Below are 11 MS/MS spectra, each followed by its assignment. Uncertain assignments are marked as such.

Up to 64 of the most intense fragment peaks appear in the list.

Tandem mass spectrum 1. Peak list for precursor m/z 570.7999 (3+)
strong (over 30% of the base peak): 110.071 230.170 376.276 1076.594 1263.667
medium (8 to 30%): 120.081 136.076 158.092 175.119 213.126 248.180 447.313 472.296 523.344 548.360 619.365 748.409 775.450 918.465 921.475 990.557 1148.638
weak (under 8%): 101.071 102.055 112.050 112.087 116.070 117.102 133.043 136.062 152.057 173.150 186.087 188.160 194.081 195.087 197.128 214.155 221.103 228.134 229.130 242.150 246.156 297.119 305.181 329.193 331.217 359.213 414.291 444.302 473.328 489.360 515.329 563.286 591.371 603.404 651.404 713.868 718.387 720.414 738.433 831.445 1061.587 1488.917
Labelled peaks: no ion series assigned
Rank 1: not identified

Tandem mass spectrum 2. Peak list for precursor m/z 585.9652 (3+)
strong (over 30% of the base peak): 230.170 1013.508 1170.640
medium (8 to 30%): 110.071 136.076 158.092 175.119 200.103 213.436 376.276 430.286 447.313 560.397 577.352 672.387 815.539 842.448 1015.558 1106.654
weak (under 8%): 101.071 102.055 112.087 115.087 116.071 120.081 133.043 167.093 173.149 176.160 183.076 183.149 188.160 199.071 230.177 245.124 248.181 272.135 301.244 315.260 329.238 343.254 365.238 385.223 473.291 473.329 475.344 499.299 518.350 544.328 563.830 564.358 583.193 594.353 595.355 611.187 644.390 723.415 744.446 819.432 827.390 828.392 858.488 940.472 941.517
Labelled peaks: y1 +R (175.119) | b1 +(+229.16)-V (329.238) | b2 +T (430.286) | b5 +AGN (672.387) | y1-NH3 (158.092) | y2-NH3 (272.135) | a1 (301.244) | a3 (473.329) | a5 (644.390) | imm H (110.071) | imm R-NH3 (112.087) | imm C(cam) (133.043) | whole tag (230.170)
Rank 1: (+229.16)-VTAGNHC(+57.02)DNLRNR
Confidence: 0.45

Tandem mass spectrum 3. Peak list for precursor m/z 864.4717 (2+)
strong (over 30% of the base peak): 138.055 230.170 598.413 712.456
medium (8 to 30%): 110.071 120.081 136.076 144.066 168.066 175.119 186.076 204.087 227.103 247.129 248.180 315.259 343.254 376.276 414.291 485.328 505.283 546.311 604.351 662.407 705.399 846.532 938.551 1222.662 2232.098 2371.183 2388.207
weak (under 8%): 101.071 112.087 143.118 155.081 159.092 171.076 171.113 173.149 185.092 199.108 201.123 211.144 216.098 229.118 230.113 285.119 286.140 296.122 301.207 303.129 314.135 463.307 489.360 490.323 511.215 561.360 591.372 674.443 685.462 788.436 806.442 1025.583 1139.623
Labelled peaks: no ion series assigned
Rank 1: not identified

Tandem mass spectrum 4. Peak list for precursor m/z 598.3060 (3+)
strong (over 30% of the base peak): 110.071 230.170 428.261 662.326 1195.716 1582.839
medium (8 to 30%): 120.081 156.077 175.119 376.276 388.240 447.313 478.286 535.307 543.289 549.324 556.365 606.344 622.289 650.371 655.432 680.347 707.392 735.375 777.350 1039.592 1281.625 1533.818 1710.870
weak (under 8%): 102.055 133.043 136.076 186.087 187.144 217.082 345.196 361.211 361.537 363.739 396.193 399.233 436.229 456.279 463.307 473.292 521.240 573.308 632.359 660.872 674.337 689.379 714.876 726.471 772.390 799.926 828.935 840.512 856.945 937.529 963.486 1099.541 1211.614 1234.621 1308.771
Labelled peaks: y1 +R (175.119) | y5 (662.326) | y11²⁺ (674.337) | b1 +(+229.16)-D (345.196) | b4 +TRS (689.379) | y3-H2O (399.233) | imm E (102.055) | whole tag (230.170)
Rank 1: (+229.16)-DTRSIEEAMNEIR
Confidence: 0.35

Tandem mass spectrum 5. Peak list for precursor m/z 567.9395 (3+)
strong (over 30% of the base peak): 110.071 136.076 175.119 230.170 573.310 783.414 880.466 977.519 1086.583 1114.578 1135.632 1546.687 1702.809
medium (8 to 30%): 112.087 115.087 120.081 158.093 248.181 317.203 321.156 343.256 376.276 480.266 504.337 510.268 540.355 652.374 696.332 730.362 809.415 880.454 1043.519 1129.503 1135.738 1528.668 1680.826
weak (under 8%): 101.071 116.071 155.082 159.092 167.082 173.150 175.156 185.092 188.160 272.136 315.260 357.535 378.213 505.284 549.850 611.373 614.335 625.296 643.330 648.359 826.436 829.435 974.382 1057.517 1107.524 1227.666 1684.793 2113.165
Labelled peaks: no ion series assigned
Rank 1: unknown

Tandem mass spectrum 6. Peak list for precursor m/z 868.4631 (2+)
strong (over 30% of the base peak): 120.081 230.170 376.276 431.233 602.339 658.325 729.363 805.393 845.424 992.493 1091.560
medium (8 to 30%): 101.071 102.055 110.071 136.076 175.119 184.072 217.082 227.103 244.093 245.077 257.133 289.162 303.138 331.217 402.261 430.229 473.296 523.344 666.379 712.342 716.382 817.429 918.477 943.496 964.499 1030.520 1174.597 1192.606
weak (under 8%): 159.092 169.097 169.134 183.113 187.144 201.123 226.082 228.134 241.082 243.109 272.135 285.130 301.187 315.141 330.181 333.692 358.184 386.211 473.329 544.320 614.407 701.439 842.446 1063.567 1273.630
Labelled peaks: no ion series assigned
Rank 1: not identified

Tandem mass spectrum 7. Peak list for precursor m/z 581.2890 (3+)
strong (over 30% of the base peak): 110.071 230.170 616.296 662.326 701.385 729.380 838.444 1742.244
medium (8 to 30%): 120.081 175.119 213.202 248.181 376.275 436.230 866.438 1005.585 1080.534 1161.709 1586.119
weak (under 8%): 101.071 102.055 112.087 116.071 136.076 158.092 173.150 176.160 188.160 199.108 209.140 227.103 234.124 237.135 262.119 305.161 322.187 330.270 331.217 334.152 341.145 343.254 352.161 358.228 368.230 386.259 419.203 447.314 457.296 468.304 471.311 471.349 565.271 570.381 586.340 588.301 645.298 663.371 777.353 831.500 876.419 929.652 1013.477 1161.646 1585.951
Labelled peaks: no ion series assigned
Rank 1: not identified

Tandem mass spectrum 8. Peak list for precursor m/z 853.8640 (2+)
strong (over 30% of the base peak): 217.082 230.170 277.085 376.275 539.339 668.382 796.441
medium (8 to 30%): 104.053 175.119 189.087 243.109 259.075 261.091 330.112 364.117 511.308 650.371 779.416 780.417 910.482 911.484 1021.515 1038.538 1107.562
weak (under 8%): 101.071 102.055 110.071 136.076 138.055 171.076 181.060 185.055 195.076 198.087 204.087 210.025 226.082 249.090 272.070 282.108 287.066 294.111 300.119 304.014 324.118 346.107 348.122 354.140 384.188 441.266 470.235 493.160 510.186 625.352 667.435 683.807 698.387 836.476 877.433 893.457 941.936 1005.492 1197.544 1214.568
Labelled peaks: no ion series assigned
Rank 1: no confident match

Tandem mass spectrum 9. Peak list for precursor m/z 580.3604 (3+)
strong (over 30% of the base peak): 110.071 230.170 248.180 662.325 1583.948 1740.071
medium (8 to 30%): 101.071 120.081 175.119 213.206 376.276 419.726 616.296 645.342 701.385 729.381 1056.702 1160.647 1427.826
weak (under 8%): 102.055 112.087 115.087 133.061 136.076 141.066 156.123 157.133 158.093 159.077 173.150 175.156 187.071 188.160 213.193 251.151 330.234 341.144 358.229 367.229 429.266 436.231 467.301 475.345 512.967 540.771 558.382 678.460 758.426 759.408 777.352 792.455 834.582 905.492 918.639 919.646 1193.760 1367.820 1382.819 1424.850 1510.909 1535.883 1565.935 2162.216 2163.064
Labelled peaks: no ion series assigned
Rank 1: not identified

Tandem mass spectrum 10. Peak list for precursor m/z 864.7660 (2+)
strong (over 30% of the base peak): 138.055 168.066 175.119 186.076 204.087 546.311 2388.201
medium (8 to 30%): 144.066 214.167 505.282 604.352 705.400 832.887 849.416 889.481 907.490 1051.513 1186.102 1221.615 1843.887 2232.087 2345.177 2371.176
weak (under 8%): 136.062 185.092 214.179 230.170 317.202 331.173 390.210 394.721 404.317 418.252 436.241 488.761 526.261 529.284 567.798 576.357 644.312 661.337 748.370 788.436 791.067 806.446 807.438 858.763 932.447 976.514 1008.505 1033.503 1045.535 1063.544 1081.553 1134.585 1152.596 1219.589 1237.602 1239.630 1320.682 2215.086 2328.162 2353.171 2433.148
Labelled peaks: no ion series assigned
Rank 1: no reliable match

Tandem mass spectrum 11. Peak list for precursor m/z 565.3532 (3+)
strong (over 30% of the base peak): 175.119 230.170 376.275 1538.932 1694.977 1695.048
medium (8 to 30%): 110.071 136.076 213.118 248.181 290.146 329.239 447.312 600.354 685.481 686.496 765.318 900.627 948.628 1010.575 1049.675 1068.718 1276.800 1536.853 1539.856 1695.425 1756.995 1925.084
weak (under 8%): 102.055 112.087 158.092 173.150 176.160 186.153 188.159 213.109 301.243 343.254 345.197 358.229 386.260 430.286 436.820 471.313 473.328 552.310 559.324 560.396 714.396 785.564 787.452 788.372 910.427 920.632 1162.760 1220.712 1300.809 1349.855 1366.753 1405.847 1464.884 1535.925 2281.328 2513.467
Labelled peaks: y1 +K(+229.16) (376.275) | y4 +PLV (685.481) | y8 (1349.855) | b1 +(+229.16)-D (345.197) | imm Y (136.076) | whole tag (230.170)
Rank 1: (+229.16)-DSYGK(+229.16)PLVK(+229.16)
Confidence: 0.35

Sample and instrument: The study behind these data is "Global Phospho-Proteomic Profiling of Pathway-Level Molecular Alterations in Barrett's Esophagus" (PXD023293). The origin of the sample is Homo sapiens. enzyme=trypsin. MS/MS acquired on Q Exactive HF-X. Note that fragments of known charge are reported as if singly charged.